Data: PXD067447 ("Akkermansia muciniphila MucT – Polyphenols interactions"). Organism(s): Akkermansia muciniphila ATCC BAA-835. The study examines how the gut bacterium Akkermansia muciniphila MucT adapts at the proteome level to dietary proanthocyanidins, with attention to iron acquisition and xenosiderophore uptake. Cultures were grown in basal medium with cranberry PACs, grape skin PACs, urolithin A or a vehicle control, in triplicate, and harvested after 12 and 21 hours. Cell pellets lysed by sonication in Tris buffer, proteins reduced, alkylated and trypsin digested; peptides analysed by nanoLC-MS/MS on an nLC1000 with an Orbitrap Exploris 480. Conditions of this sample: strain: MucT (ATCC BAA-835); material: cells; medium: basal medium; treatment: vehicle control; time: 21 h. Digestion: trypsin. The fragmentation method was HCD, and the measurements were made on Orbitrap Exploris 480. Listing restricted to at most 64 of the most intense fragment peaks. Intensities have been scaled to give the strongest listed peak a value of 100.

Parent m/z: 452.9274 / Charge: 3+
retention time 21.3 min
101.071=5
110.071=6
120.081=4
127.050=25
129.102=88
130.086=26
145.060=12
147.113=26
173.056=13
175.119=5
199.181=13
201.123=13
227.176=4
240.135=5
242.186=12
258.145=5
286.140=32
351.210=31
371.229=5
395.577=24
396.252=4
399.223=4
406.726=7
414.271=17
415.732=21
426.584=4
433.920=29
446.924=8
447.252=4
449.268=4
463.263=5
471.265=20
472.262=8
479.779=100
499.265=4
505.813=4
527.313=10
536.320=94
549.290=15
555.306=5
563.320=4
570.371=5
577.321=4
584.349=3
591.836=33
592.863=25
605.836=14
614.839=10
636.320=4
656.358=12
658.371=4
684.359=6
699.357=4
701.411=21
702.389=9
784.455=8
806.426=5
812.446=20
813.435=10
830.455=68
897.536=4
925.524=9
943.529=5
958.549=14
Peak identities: 147.113 y1 +K, 414.271 y4 +PGL, 570.371 y5 +R, 701.411 y6 +M, 351.210 y6^2+, 830.455 y7 +E, 415.732 y7^2+, 958.549 y8 +K, 479.779 y8^2+, 536.320 y9^2+ +L, 592.863 y10^2+ +I, 395.577 y10^3+, 433.920 y11^3+ +D, 173.056 b2 +GD, 286.140 b3 +I, 399.223 b4 +L, 527.313 b5 +K, 656.358 b6 +E, 549.290 b10^2+, 605.836 b11^2+ +L, 129.102 y1-H2O, 130.086 y1-NH3, 242.186 y2-H2O, 812.446 y7-H2O, 813.435 y7-NH3, 406.726 y7-H2O^2+, 471.265 y8-NH3^2+, 584.349 y10-NH3^2+, 145.060 a2, 258.145 a3, 371.229 a4, 446.924 prec-H2O^3+, 447.252 prec-NH3^3+, 199.181 IL-CO internal, 227.176 IL internal
ID: GDILKEMRPGLK
Confidence: 99%
Modifications: none
Chemical formula: C59H105N17O17S
Theoretical neutral mass: 1355.7595 Da
Mass error: +0.6 ppm
Order not fixed by the main ion series: P9-G10